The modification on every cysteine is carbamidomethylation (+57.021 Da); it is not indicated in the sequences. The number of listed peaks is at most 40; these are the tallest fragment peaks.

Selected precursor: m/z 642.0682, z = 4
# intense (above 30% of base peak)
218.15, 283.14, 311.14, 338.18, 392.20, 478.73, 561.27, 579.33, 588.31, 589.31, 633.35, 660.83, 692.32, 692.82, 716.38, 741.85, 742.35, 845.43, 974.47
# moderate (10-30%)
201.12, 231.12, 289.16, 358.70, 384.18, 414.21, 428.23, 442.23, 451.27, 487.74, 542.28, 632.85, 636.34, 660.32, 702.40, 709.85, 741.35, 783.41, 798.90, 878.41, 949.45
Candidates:
  SGKHPYNVSLVSSM(ox)IAHHGEAEAK (probable, 90%)
Modified residues: oxidation on M14
Formula: C110H173N33O36S
Mass error: -0.2 ppm
Intensity explained: 38%
Cleavages seen: 7 of 23
Source protein: Iron(III) ABC transporter, periplasmic iron-compound-binding protein (fbpA, B6EL20)
Protein positions: 158-181
Organism: Aliivibrio salmonicida
Peaks accounted for:
y2-NH3: 201.12
y2: 218.15
b7-NH3²⁺: 384.18
b4-H2O: 392.20
b8²⁺: 442.23
b10²⁺: 542.28
y13-CH4SO²⁺: 660.32
y13-CH4SO²⁺ M+1: 660.83
y13²⁺: 692.32
y13²⁺ M+1: 692.82
y14-CH4SO²⁺: 709.85
y7: 741.35
y14²⁺: 741.85
y14²⁺ M+1: 742.35
y8: 878.41
y9: 949.45

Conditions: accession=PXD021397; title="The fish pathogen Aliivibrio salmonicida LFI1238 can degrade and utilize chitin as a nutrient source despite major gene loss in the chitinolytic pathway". Biological source: Aliivibrio salmonicida LFI1238. Conditions of this sample: strain: LFI1238; medium: minimal medium with 1% beta-chitin as sole carbon source; time: mid-exponential phase. The protease used was trypsin. The peptide ions were fragmented by HCD; the mass spectrometer was Q Exactive.